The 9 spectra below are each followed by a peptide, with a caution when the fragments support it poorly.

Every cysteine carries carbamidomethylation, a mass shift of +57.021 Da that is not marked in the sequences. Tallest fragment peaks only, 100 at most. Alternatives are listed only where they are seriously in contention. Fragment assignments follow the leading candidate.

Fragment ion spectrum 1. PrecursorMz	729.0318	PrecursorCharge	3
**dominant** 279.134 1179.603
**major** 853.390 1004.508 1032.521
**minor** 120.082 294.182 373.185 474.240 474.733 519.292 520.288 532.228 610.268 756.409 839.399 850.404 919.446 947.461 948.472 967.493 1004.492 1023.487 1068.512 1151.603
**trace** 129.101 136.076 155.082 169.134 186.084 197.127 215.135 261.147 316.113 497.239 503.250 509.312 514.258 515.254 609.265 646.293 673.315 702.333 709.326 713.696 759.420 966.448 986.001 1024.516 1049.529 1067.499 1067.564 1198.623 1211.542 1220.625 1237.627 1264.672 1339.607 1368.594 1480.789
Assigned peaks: nothing assigned
Best match: no confident match

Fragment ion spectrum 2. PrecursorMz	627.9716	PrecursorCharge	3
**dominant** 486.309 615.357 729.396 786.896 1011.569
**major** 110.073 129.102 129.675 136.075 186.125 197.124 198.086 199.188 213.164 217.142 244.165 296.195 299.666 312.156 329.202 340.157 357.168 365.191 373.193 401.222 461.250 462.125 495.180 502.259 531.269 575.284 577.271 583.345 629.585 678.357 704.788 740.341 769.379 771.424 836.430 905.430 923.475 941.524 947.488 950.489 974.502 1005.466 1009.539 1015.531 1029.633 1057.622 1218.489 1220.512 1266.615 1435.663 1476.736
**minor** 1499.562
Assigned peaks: nothing assigned
Best match: unidentified

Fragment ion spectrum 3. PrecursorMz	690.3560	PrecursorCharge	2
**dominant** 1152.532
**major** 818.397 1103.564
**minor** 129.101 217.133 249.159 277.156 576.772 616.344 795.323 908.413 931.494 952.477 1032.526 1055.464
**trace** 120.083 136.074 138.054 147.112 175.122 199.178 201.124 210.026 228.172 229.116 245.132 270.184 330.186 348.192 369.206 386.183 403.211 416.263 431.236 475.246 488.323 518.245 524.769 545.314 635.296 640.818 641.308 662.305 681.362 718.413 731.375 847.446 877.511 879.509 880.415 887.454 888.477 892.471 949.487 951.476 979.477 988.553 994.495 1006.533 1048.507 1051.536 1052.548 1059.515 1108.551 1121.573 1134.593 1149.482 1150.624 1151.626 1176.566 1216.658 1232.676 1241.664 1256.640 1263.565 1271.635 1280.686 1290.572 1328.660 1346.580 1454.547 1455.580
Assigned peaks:
175.122  y1+ +R
416.263  y3+ +IQ
545.314  y4+ +E
616.344  y5+ +A
731.375  y6+ +D
818.397  y7+ +S
931.494  y8+ +I
1032.526  y9+ +T
1103.564  y10+ +A
1216.658  y11+ +L
277.156  b2+ +YL
348.192  b3+ +A
330.186  b3-H2O+
431.236  b4-H2O+
1059.515  b10-H2O+
249.159  a2+
681.362  precursor-H2O++
136.074  Y immonium
Best match: YLATISDAEIQR - 90%
PTMs: none | Explained intensity: 29% | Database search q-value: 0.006

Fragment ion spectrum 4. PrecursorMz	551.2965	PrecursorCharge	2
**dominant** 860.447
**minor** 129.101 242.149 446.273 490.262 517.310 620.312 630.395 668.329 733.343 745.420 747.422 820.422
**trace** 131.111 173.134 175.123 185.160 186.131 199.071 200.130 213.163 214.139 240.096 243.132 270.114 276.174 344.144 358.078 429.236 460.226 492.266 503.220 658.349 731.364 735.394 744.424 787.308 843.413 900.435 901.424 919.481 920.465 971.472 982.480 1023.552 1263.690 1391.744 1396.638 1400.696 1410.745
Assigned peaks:
446.273  y4+
517.310  y5+ +A
630.395  y6+ +L
745.420  y7+ +D
860.447  y8+ +D
242.149  b2+ +LQ
843.413  y8-NH3+
971.472  y9-NH3+
344.144  int. DDL
Best match: LQDDLATVAR - 95%
PTMs: none | Explained intensity: 40% | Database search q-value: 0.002

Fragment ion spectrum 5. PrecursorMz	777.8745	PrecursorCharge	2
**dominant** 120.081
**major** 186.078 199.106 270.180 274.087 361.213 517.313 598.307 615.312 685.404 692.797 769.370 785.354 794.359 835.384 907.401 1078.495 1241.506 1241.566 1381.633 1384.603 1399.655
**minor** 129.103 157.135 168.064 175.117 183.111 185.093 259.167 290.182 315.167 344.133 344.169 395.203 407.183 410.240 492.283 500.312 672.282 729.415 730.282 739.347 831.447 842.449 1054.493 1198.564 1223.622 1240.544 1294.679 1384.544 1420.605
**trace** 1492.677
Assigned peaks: nothing assigned
Best match: not identified

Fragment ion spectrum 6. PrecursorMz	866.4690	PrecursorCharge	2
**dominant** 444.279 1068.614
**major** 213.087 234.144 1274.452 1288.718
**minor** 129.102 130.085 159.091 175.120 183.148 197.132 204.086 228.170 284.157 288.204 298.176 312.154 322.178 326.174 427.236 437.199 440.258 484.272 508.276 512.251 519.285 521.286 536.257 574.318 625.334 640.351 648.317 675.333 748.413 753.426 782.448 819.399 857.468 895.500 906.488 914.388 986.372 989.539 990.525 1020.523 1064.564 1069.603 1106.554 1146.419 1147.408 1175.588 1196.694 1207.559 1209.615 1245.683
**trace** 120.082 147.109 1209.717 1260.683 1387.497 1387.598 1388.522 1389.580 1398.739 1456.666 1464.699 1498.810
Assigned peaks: nothing assigned
Best match: no reliable match

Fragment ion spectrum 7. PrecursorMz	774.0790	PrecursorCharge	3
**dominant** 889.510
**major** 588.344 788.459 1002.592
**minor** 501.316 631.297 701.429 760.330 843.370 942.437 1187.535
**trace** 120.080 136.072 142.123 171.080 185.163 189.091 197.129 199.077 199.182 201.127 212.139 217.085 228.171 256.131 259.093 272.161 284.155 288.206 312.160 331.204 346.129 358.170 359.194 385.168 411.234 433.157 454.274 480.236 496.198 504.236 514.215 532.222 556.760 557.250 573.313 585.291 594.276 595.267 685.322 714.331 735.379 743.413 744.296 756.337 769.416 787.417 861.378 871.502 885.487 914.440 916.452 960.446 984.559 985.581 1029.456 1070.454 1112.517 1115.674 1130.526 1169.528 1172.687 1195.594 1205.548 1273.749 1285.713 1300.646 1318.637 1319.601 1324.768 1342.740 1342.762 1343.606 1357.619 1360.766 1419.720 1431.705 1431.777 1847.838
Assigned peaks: nothing assigned
Best match: unknown

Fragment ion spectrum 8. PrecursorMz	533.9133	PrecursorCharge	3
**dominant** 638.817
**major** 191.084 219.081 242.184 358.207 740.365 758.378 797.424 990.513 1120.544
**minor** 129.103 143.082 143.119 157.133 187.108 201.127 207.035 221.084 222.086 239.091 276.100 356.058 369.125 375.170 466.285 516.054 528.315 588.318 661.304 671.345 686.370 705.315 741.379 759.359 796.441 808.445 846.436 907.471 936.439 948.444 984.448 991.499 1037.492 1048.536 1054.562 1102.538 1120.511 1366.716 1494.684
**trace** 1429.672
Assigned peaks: nothing assigned
Best match: unknown

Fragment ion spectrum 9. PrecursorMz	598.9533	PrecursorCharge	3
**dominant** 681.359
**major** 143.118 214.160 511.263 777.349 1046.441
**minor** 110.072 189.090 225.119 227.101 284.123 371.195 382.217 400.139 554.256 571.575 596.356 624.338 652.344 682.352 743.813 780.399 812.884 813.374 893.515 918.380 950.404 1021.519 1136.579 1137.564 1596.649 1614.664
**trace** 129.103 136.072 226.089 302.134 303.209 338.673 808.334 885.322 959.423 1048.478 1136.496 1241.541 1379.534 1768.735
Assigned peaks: nothing assigned
Best match: no confident match

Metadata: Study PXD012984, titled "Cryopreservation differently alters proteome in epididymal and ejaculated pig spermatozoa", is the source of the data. The sample originates from Sus scrofa domesticus. The study compares the proteome of fresh and frozen-thawed boar spermatozoa taken from the cauda epididymis and from the ejaculate of the same boars, which differ in how well they survive freezing. Four sperm sources (fresh and frozen-thawed, epididymal and ejaculated) were quantified by SWATH with three technical replicates each. Sperm pellets extracted in urea/thiourea/CHAPS buffer, cleaned by 1D SDS-PAGE, in-gel trypsin digestion; nanoLC C18 180 min gradient on TripleTOF 5600, data-dependent acquisition for the spectral library and SWATH for quantification. Experimental condition: material: spermatozoa. The digestion used trypsin. The instrument used was TripleTOF 5600.